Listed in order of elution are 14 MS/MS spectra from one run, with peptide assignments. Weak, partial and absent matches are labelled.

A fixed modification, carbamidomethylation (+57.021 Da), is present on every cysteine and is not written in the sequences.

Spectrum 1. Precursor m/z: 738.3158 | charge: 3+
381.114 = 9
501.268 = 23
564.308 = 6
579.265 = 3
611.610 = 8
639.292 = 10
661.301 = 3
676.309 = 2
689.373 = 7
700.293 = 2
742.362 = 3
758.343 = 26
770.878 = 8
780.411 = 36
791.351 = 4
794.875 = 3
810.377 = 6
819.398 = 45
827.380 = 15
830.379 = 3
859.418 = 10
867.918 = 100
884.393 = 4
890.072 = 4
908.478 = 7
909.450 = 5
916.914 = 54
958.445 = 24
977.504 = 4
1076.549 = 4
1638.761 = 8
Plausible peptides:
1. AQT[Phospho]PPGPSLSGSKS[Phospho]PCPQEK - 0.70
2. AQT[Phospho]PPGPSLSGS[Phospho]KSPCPQEK - 0.05
3. AQT[Phospho]PPGPSLS[Phospho]GSKSPCPQEK - 0.05
The fragments leave the site open.
From protein: Serine/arginine repetitive matrix protein 2 (SRRM2, Q9UQ35)
Precursor neutral mass: 2211.926 Da
Interpreted peaks under the best match: 501.268 (y4), 661.301 (y5), 758.343 (y6), 791.351 (y14(2+)), 916.914 (y17(2+)), 611.610 (y17(3+)), 381.114 (b3), 827.380 (y7-H3PO4), 742.362 (y14-H3PO4(2+)), 770.878 (y15-H3PO4(2+)), 819.398 (y16-H3PO4(2+)), 867.918 (y17-H3PO4(2+)), 958.445 (y18-H3PO4(2+))

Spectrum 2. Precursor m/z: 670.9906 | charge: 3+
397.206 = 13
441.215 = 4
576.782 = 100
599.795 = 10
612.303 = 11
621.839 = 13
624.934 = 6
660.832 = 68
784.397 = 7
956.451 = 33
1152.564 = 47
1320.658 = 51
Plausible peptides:
1. S[Phospho]VIDPVPAPVGDSHVDGAAK - 0.90
PTMs: phosphorylation on S1
Molecular formula: C84H136N23O32P
From protein: Serine/threonine-protein kinase PAK 2 (PAK2, Q13177)
Precursor neutral mass: 2009.950 Da
Residues the ladder does not order: S1-V6, V10-D12, S13-K20
Interpreted peaks: 784.397 (y8), 1152.564 (y12), 576.782 (y12(2+)), 612.303 (y13(2+)), 1320.658 (y14), 660.832 (y14(2+)), 956.451 (b9), 441.215 (y9-H2O(2+)), 397.206 (b4-H3PO4)

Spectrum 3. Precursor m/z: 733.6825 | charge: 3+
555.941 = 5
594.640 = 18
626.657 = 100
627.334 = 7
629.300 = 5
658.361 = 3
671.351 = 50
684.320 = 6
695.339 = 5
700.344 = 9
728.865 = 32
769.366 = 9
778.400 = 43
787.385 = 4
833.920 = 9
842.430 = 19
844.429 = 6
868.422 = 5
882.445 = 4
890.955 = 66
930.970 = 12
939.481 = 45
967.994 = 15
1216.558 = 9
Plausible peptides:
1. S[Phospho]PGPPQVDGTPTMSLERPPR - 0.90
PTMs: phosphorylation on S1
Molecular formula: C90H148N27O33PS
From protein: Phosphoinositide 3-kinase adapter protein 1 (PIK3AP1, Q6ZUJ8)
Precursor neutral mass: 2198.026 Da
Residues the ladder does not order: S1-P2, G9-R20
Interpreted peaks: 671.351 (y12(2+)), 728.865 (y13(2+)), 778.400 (y14(2+)), 842.430 (y15(2+)), 890.955 (y16(2+)), 939.481 (y17(2+)), 626.657 (y17(3+)), 967.994 (y18(2+)), 833.920 (y15-NH3(2+)), 882.445 (y16-NH3(2+)), 930.970 (y17-NH3(2+))

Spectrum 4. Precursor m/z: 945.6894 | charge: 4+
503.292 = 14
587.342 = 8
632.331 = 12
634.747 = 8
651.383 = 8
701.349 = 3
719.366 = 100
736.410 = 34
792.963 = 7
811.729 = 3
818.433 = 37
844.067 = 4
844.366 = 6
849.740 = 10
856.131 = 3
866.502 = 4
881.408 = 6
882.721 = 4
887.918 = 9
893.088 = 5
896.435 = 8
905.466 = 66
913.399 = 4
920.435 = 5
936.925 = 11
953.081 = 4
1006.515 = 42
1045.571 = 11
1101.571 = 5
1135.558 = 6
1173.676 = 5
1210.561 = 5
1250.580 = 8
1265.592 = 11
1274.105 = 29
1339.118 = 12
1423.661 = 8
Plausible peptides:
1. KTQQLHPVLQKPSVFGNDS[Phospho]DDDDETSVSESLQR - 0.85
PTMs: phosphorylation on S19
Molecular formula: C155H248N45O63P
From protein: Nuclear speckle splicing regulatory protein 1 (NSRP1, Q9H0G5)
Precursor neutral mass: 3778.728 Da
Residues the ladder does not order: K1-H6, P7-Q10, P12-V14, G16-D22, S30-R33
Interpreted peaks: 503.292 (y4), 632.331 (y5), 719.366 (y6), 818.433 (y7), 905.466 (y8), 1006.515 (y9), 1135.558 (y10), 1250.580 (y11), 736.410 (b6), 1173.676 (b10), 587.342 (b10(2+)), 651.383 (b11(2+)), 792.963 (b14(2+)), 866.502 (b15(2+)), 1265.592 (b22(2+)), 844.067 (b22(3+)), 701.349 (y6-H2O), 1101.571 (b20-H3PO4(2+)), 1274.105 (b23-H3PO4(2+))

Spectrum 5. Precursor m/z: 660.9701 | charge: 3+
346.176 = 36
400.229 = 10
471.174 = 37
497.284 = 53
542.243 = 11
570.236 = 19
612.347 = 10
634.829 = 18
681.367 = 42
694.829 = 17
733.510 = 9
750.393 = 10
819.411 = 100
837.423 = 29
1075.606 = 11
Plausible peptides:
1. ISYIPDEEVSS[Phospho]PSPPQR - 0.80
2. ISYIPDEEVS[Phospho]SPSPPQR - 0.10
The fragments leave the site open.
From protein: Insulin-like growth factor 2 mRNA-binding protein 2 (IGF2BP2, Q9Y6M1)
Precursor neutral mass: 1979.888 Da
Interpreted peaks under the best match: 400.229 (y3), 497.284 (y4), 681.367 (y6), 750.393 (y7-H3PO4), 837.423 (y8-H3PO4), 346.176 (b3-H2O), 471.174 (int PDEE)

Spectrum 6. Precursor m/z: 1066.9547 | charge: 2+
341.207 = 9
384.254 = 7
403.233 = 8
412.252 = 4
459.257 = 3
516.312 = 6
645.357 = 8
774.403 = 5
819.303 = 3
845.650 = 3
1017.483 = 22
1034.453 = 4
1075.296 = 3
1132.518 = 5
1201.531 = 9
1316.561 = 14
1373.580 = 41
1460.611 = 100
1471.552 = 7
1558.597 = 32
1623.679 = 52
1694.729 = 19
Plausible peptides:
1. GLVAAYSGDS[Phospho]DNEEELVER - 0.99
PTMs: phosphorylation on S10
Molecular formula: C85H134N23O39P
From protein: RNA-binding protein 5 (RBM5, P52756)
Precursor neutral mass: 2131.895 Da
Residues the ladder does not order: G1-A5, G8-S10, N12-E13, V17-R19
Interpreted peaks: 403.233 (y3), 516.312 (y4), 645.357 (y5), 774.403 (y6), 1017.483 (y8), 1132.518 (y9), 1471.552 (y12), 1558.597 (y13), 412.252 (b5), 1201.531 (y10-H3PO4), 1316.561 (y11-H3PO4), 1373.580 (y12-H3PO4), 1460.611 (y13-H3PO4), 1623.679 (y14-H3PO4), 1694.729 (y15-H3PO4)

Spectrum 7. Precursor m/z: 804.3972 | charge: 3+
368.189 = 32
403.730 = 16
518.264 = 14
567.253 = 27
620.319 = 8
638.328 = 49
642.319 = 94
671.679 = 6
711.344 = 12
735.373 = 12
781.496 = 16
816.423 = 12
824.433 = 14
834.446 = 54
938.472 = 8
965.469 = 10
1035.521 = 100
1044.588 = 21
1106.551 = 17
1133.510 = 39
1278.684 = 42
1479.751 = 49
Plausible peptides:
1. VLHSSNPVPLYAPNLS[Phospho]PPADSR - 0.90
PTMs: phosphorylation on S16
Molecular formula: C104H164N29O35P
From protein: Zinc finger protein 592 (ZNF592, Q92610)
Precursor neutral mass: 2410.170 Da
Residues the ladder does not order: V1-N6, P9-L10, Y11-A12, P13-S16, P17-R22
Interpreted peaks: 642.319 (y6), 1133.510 (y10), 567.253 (y10(2+)), 638.328 (b6), 735.373 (b7), 368.189 (b7(2+)), 834.446 (b8), 1044.588 (b10), 1278.684 (b12), 711.344 (y7-H3PO4), 824.433 (y8-H3PO4), 938.472 (y9-H3PO4), 1035.521 (y10-H3PO4), 518.264 (y10-H3PO4(2+)), 1106.551 (y11-H3PO4), 1479.751 (y14-H3PO4), 620.319 (b6-H2O), 816.423 (b8-H2O)

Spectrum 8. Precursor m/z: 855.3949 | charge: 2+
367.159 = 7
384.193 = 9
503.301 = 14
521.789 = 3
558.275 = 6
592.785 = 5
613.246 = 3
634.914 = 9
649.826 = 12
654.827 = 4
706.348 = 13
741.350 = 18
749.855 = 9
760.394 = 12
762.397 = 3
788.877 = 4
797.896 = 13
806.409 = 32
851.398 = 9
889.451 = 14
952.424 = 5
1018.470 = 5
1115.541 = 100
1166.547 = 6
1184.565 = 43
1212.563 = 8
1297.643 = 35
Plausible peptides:
1. ISNLS[Phospho]PEEEQGLWK - 0.99
PTMs: phosphorylation on S5
Molecular formula: C72H113N18O28P
From protein: Protein FAM76B (FAM76B, Q5HYJ3)
Precursor neutral mass: 1708.775 Da
Residues the ladder does not order: I1-S5, E9-Q10, G11-K14
Interpreted peaks: 503.301 (y4), 760.394 (y6), 889.451 (y7), 1018.470 (y8), 1115.541 (y9), 558.275 (y9(2+)), 1184.565 (y10-H3PO4), 592.785 (y10-H3PO4(2+)), 1297.643 (y11-H3PO4), 706.348 (y12-H3PO4(2+)), 749.855 (y13-H3PO4(2+)), 1166.547 (b11-H3PO4), 806.409 (precursor-H3PO4(2+)), 613.246 (int PEEEQ)

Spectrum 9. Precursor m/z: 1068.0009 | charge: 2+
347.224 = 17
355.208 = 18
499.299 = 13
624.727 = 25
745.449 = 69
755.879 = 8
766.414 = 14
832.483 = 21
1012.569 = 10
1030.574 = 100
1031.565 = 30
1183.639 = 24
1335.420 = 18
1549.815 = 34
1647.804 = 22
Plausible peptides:
1. TATVSS[Phospho]PLTS[Phospho]PTSPSTLSLK - 0.30
2. TATVS[Phospho]SPLTS[Phospho]PTSPSTLSLK - 0.10
The fragments leave the site open.
Precursor neutral mass: 2133.987 Da
Interpreted peaks under the best match: 347.224 (y3), 745.449 (y7), 832.483 (y8), 1030.574 (y10), 1012.569 (y10-H2O)

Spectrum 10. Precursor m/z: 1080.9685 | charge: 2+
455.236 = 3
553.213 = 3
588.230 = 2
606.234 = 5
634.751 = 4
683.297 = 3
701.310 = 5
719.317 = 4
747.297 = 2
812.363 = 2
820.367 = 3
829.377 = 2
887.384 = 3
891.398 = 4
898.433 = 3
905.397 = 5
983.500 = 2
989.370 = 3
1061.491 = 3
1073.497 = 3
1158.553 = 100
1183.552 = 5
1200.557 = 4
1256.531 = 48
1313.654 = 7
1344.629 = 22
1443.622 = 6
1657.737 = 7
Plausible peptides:
1. SSATSGDIWPGLSAYDNS[Phospho]PR - 0.90
PTMs: phosphorylation on S18
Molecular formula: C89H134N25O36P
From protein: Bcl-2-associated transcription factor 1 (BCLAF1, Q9NYF8)
Precursor neutral mass: 2159.922 Da
Residues the ladder does not order: S1-D7, P10-L12, S13-D16, N17-R20
Interpreted peaks: 553.213 (y4), 989.370 (y8), 1256.531 (y11), 606.234 (b7), 719.317 (b8), 905.397 (b9), 455.236 (y4-H3PO4), 891.398 (y8-H3PO4), 1061.491 (y10-H3PO4), 1158.553 (y11-H3PO4), 1344.629 (y12-H3PO4), 588.230 (b7-H2O), 701.310 (b8-H2O), 887.384 (b9-H2O)

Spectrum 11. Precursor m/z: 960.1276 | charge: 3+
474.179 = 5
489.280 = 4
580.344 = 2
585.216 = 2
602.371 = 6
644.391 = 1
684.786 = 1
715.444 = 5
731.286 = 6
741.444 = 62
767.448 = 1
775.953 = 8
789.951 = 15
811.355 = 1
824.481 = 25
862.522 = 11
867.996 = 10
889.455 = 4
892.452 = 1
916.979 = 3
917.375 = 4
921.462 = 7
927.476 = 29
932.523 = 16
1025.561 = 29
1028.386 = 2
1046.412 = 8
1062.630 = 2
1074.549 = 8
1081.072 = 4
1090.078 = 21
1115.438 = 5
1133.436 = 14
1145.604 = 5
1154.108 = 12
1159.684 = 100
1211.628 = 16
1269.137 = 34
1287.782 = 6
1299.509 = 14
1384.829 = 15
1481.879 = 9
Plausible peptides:
1. DKDDQEWESPS[Phospho]PPKPTVFISGVIAR - 0.99
PTMs: phosphorylation on S11
Molecular formula: C125H193N32O44P
From protein: Death-associated protein 1 (DAP, P51397)
Precursor neutral mass: 2877.361 Da
Residues the ladder does not order: D1-D4, Q5-E6, P10-S11, T16-V17, I19-R25
Interpreted peaks: 715.444 (y7), 862.522 (y8), 1062.630 (y10), 1159.684 (y11), 580.344 (y11(2+)), 1287.782 (y12), 644.391 (y12(2+)), 1384.829 (y13), 1481.879 (y14), 741.444 (y14(2+)), 916.979 (y17(2+)), 1074.549 (y19(2+)), 474.179 (b4), 731.286 (b6), 917.375 (b7), 1046.412 (b8), 1133.436 (b9), 775.953 (y15-H3PO4(2+)), 824.481 (y16-H3PO4(2+)), 867.996 (y17-H3PO4(2+)), 932.523 (y18-H3PO4(2+)), 1025.561 (y19-H3PO4(2+)), 1090.078 (y20-H3PO4(2+)), 1154.108 (y21-H3PO4(2+)), 1211.628 (y22-H3PO4(2+)), 1269.137 (y23-H3PO4(2+)), 585.216 (b5-NH3), 1028.386 (b8-H2O), 1115.438 (b9-H2O), 1299.509 (b11-H3PO4), 811.355 (b14-H3PO4(2+)), 927.476 (precursor-H3PO4(3+))

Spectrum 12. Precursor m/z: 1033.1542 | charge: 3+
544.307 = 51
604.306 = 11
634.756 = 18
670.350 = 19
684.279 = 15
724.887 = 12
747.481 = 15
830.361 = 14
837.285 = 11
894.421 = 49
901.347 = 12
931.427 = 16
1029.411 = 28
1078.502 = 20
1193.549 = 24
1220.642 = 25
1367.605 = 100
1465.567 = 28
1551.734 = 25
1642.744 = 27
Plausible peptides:
1. ELLAKPIGPDDAIDALSSDFTCGS[Phospho]PTAAGK - 0.85
PTMs: phosphorylation on S24
Molecular formula: C130H210N33O50PS
Precursor neutral mass: 3096.441 Da
Residues the ladder does not order: E1-A12, I13-D14, A15-L16, S17-F20, T21-S24, P25-K30
Interpreted peaks: 544.307 (y6), 1029.411 (y10), 1465.567 (y14), 1220.642 (b12), 724.887 (b14(2+)), 670.350 (y8-H3PO4), 931.427 (y10-H3PO4), 1078.502 (y11-H3PO4), 1367.605 (y14-H3PO4), 1551.734 (y16-H3PO4), 747.481 (b7-H2O)

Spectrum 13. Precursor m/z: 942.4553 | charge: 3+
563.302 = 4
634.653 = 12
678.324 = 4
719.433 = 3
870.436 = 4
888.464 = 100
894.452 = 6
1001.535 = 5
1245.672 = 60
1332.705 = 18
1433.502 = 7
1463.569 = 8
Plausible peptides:
1. VSTTTDSPVS[Phospho]PAQAASPFIPLDELSSK - 0.25
2. VSTTTDS[Phospho]PVSPAQAASPFIPLDELSSK - 0.20
The fragments leave the site open.
Precursor neutral mass: 2824.344 Da
Interpreted peaks under the best match: 563.302 (y5), 678.324 (y6), 888.464 (y8), 1001.535 (y9), 1245.672 (y11), 1332.705 (y12)

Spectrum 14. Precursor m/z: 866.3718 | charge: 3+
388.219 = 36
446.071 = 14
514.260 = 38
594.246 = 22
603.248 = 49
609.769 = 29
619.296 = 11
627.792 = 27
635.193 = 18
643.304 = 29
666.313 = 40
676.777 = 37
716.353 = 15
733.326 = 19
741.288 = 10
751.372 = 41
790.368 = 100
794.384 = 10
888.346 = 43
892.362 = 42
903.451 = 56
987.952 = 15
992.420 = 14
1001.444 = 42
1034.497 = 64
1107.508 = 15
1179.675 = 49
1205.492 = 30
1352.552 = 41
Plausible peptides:
1. SGS[Phospho]PRPTEPTDFLMLFEGS[Phospho]PSGK - 0.65
2. S[Phospho]GSPRPTEPTDFLMLFEGS[Phospho]PSGK - 0.15
3. SGSPRPT[Phospho]EPTDFLMLFEGS[Phospho]PSGK - 0.10
The fragments leave the site open.
From protein: Centrosomal protein of 131 kDa (CEP131, Q9UPN4)
Precursor neutral mass: 2596.094 Da
Interpreted peaks under the best match: 388.219 (y4), 741.288 (y7), 888.346 (y8), 1001.444 (y9), 892.362 (b8), 1205.492 (b11), 603.248 (b11(2+)), 1352.552 (b12), 676.777 (b12(2+)), 733.326 (b13(2+)), 514.260 (y6-H3PO4), 643.304 (y7-H3PO4), 790.368 (y8-H3PO4), 903.451 (y9-H3PO4), 1034.497 (y10-H3PO4), 794.384 (b8-H3PO4), 1107.508 (b11-H3PO4), 594.246 (b11-H2O(2+)), 627.792 (b12-H3PO4(2+))

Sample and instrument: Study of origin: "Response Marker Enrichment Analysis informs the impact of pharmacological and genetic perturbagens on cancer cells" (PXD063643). The biological material was derived from Homo sapiens. Sample conditions: strain: MV4-11; material: acute myeloid leukaemia cell line cells; health: acute myeloid leukaemia; treatment: cytarabine; dose: 2 µM; time: 6 h; extract: phosphopeptide enrichment (TiO2). Protease used: trypsin. Measurements were performed with Q Exactive as the instrument.